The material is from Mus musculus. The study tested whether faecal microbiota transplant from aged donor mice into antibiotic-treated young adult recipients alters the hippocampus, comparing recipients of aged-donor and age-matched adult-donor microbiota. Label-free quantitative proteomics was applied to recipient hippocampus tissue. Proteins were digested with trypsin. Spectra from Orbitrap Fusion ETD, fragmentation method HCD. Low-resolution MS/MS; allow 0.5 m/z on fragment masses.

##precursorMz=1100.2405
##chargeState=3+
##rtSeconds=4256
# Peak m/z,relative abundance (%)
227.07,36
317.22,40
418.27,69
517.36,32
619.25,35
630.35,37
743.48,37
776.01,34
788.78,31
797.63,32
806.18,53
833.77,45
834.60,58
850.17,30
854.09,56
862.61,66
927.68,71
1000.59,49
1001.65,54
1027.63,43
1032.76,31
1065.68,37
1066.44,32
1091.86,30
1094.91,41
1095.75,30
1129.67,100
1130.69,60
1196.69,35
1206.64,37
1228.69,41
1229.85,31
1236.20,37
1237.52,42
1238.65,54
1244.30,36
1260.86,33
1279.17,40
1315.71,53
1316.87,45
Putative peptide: none found